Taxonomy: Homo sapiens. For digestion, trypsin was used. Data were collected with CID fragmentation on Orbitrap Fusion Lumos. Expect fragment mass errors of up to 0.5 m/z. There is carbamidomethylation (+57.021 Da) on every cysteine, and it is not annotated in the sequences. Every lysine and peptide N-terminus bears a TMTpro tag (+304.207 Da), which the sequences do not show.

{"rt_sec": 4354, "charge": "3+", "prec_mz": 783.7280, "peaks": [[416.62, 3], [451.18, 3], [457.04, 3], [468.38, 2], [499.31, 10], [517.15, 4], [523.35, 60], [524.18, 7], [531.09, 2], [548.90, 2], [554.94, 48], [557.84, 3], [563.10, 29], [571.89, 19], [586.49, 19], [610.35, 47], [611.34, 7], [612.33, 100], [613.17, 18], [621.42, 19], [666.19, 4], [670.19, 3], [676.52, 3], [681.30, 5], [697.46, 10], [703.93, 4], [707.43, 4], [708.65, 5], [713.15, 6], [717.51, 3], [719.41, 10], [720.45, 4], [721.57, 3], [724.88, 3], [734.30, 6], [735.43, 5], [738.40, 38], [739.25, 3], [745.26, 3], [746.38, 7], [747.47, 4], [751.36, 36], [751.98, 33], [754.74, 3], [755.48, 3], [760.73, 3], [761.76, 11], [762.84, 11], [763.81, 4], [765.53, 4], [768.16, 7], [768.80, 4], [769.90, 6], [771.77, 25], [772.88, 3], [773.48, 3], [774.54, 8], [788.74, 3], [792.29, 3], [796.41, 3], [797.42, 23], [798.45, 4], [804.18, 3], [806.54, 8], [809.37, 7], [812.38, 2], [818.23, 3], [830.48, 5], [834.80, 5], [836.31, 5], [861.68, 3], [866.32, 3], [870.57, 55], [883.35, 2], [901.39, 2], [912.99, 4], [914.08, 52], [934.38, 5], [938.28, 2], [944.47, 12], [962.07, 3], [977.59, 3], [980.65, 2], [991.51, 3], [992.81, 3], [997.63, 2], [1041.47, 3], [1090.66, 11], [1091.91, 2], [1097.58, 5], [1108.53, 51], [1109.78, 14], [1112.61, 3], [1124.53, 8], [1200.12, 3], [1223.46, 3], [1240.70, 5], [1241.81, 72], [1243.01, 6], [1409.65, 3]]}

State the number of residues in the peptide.
It contains 19 residues.

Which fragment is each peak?
| m/z | ion |
|---|---|
| 523.35 | y5 |
| 610.35 | y6 |
| 681.30 | y7 |
| 738.40 | y8 |
| 809.37 | y9 |
| 1108.53 | y12 |
| 554.94 | y12^2 |
| 719.41 | y15^2 |
| 468.38 | b1 |
| 1041.47 | b5 |
| 571.89 | b6^2 |
| 1241.81 | b7 |
| 621.42 | b7^2 |
| 806.54 | b11^2 |
| 870.57 | b13^2 |
| 914.08 | b14^2 |
| 1124.53 | b6-H2O |
| 761.76 | b10-H2O^2 |
| 797.42 | b11-H2O^2 |
| 524.18 | y5 M+1 |
| 611.34 | y6 M+1 |
| 739.25 | y8 M+1 |

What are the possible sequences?
YWEEETVPTTAGASPGPPR (99%)